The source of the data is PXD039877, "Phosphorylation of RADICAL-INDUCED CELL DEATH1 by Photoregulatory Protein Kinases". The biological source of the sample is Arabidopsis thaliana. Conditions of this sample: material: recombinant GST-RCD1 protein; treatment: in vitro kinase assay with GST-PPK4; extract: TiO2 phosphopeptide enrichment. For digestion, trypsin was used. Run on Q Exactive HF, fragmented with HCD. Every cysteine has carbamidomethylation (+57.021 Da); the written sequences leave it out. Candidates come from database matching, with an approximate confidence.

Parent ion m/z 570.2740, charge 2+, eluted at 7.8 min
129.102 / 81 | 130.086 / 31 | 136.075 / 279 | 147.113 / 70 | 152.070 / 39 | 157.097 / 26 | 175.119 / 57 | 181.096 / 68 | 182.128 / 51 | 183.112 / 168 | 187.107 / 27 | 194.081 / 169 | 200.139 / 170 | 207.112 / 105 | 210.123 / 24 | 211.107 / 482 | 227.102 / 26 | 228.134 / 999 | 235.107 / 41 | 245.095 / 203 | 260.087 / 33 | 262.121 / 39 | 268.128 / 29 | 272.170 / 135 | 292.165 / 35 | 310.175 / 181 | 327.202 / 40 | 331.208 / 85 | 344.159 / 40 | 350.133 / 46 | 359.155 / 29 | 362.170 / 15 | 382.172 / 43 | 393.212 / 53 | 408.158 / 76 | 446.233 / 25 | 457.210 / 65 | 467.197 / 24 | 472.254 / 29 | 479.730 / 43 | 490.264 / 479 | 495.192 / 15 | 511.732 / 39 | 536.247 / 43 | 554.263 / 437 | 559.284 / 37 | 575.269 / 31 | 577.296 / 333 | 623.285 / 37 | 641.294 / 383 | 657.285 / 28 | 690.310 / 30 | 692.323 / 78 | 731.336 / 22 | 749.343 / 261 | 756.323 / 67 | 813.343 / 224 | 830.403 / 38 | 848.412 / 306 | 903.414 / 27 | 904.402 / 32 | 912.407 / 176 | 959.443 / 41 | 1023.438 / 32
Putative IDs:
1. VQVGN(deam)SPM(ox)YK	99%
Calculated monoisotopic mass: 1138.5329 Da | Mass error: +0.5 ppm | Explained intensity: 78% | Bonds covered: 8 of 9 | Order not fixed by the main ion series: V1-Q2
Explained peaks:
y1 +K: 147.113
y2 +Y: 310.175
y3 +M(ox): 457.210
y4 +P: 554.263
y5 +S: 641.294
y6 +N(deam): 756.323
y7 +G: 813.343
y8 +V: 912.407
b2 +VQ: 228.134
b3 +V: 327.202
y1-H2O: 129.102
y1-NH3: 130.086
y2-H2O: 292.165
y3-CH4SO: 393.212
y4-CH4SO: 490.264
y5-CH4SO: 577.296
y5-H2O: 623.285
y6-CH4SO: 692.323
y7-CH4SO: 749.343
y8-CH4SO: 848.412
y9-NH3: 1023.438
y9-H2O^2+: 511.732
b2-H2O: 210.123
b2-NH3: 211.107
a2: 200.139
internal-VG: 157.097
internal-PM(ox): 245.095
internal-GN(deam)S: 260.087
internal-VGN(deam)S: 359.155
internal-PM(ox)Y: 408.158
internal-SPM(ox)Y: 495.192
imm Y: 136.075